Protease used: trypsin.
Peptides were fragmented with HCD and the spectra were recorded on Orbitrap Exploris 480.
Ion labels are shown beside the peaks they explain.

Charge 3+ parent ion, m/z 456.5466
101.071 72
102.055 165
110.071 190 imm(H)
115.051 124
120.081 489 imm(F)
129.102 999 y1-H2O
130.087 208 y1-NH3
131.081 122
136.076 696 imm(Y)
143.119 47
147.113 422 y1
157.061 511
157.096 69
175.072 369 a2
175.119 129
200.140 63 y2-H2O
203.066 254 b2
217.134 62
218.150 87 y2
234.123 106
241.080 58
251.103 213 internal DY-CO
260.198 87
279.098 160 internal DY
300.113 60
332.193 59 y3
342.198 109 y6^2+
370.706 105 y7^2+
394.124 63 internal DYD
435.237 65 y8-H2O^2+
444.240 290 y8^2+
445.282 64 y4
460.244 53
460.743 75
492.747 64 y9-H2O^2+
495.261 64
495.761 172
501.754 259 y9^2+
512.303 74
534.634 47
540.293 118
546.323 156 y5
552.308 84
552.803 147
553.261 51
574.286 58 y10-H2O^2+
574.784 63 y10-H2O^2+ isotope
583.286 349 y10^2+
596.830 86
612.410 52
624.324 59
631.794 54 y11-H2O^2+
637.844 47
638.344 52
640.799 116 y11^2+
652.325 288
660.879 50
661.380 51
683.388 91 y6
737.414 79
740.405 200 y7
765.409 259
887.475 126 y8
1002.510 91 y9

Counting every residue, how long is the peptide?
Residue count: 12.

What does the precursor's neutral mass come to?
The expression (m/z − 1.00728) × 3 evaluates to 1366.618 Da.

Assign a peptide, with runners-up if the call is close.
SDYDFGHTLNAK
Chance of being right: 0.99

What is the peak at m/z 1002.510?
The m/z 1002.510 peak is y9, meaning the last 9 residues (DFGHTLNAK), charge 1+.

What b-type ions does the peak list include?
b2.

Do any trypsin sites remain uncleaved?
Count: 0.

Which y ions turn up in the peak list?
y1, y2, y3, y4, y5, y6, y7, y8, y9, y10 and y11.